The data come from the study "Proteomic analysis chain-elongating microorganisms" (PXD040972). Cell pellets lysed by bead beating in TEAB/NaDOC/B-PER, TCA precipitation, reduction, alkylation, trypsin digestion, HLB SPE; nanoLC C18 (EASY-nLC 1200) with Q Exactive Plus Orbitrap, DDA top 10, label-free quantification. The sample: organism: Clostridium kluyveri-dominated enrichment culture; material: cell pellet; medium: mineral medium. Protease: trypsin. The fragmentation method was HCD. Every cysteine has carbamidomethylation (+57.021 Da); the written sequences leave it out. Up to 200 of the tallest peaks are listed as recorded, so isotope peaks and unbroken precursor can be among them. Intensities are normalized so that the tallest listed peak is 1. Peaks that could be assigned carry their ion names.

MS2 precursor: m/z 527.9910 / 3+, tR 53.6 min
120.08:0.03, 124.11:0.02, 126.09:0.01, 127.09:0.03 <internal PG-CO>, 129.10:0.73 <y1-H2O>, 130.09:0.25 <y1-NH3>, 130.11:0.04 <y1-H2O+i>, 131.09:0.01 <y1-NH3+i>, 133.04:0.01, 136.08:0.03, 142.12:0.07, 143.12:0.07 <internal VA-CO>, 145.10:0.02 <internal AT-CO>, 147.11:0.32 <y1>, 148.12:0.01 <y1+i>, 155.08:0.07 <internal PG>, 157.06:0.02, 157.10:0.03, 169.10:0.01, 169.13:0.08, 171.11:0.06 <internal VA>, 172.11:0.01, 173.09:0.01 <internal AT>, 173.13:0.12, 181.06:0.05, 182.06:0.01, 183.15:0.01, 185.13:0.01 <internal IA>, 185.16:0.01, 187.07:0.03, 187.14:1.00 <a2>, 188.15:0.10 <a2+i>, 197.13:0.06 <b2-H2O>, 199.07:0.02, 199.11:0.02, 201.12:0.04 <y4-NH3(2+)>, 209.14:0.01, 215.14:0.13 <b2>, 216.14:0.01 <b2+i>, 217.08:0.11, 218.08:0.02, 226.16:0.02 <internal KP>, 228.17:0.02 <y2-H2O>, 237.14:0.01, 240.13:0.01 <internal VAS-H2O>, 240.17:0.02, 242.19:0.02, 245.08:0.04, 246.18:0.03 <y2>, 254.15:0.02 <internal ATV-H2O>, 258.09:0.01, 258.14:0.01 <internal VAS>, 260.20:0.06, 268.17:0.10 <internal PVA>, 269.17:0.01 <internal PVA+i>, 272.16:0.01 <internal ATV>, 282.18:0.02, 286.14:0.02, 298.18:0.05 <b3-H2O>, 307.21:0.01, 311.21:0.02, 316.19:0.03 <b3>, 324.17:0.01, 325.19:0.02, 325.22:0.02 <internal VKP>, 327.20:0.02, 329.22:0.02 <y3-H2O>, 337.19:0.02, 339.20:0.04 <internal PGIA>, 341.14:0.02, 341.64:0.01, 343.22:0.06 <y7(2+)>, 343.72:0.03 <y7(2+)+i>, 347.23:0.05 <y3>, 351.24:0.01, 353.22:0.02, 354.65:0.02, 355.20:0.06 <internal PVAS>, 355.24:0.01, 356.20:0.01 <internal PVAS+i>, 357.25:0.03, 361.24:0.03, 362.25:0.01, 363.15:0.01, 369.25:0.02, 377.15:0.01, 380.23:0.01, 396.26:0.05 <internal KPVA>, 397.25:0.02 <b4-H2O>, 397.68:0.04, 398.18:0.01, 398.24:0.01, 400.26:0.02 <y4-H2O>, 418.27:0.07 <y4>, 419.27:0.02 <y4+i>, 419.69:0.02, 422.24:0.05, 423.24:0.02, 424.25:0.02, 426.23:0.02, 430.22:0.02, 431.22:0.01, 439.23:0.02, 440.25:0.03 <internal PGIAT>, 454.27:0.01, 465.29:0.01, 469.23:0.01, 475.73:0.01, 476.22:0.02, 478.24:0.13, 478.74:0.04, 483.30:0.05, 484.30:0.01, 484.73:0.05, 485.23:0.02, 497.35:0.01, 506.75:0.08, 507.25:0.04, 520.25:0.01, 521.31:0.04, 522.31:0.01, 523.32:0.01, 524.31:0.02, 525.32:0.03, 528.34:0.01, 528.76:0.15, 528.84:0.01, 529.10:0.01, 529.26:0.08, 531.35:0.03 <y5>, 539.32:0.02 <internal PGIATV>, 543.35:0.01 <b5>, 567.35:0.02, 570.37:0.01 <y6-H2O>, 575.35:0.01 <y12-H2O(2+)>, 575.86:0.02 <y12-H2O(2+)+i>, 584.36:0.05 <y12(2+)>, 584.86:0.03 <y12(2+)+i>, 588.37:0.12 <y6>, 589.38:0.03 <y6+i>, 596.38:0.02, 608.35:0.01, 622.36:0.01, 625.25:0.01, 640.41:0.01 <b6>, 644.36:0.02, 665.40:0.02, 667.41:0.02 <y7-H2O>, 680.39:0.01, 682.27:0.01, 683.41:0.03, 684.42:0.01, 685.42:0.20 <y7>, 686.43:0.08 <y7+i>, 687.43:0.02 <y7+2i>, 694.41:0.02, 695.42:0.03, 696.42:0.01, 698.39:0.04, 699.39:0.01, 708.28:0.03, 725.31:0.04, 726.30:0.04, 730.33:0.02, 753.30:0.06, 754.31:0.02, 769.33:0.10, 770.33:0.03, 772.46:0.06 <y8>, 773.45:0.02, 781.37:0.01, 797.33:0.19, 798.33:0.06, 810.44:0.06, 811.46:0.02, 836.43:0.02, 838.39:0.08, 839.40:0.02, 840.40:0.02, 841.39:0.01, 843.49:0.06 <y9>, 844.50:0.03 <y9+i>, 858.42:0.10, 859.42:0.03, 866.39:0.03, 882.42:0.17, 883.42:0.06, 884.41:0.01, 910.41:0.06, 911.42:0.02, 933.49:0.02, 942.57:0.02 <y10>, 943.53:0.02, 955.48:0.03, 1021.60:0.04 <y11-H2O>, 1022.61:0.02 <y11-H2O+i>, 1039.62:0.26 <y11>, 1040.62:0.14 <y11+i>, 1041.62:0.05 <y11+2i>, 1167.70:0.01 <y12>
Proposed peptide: TITVKPVASPGIATVK
Posterior probability: 0.99
Alternatives: none in contention
Molecular formula: C72H128N18O21
Monoisotopic mass: 1580.9501 Da
Error: +0.6 ppm
Intensity explained: 56%
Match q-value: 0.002
Measured neutral mass: 1580.951 Da